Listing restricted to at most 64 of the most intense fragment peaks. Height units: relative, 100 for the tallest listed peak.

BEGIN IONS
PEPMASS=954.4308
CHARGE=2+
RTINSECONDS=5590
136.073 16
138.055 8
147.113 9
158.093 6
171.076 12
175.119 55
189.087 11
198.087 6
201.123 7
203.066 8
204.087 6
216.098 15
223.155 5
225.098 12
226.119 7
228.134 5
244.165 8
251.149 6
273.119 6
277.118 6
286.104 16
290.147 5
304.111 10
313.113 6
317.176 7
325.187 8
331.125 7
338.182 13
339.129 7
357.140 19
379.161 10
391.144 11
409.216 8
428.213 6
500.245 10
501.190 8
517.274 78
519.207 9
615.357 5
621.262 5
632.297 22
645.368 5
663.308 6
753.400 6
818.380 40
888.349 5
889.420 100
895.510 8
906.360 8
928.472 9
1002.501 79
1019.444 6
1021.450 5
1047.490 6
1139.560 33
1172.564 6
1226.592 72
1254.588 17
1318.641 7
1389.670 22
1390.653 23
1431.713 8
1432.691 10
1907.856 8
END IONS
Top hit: STDSQYSHLAWDNLDR [very high]
Mass error: +1.3 ppm
Matched intensity: 77%
Bonds covered: 13 of 15
Termini: one end was not made by the enzyme
Explained peaks: imm Y at 136.073; y1-NH3 at 158.093; b2-H2O at 171.076; y1 at 175.119; b2 at 189.087; int SQ-H2O at 198.087; int DS at 203.066; int SQ at 216.098; int HL-CO at 223.155; int SH at 225.098; int NL at 228.134; int HL at 251.149; y2-NH3 at 273.119; b3-H2O at 286.104; y2 at 290.147; b3 at 304.111; int DSQ-H2O at 313.113; int DSQ at 331.125; int SHL at 338.182; int SQY at 379.161; b4 at 391.144; int SHLA at 409.216; y4-NH3 at 500.245; b5-H2O at 501.190; y4 at 517.274; b5 at 519.207; y5 at 632.297; y6 at 818.380; b8-H2O at 888.349; y7 at 889.420; b8 at 906.360; y8 at 1002.501; b9 at 1019.444; y9 at 1139.560; y10 at 1226.592; y11 at 1389.670; prec at 1907.856

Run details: The sample was sourced from Schistosoma mansoni. The proteins were cleaved with trypsin.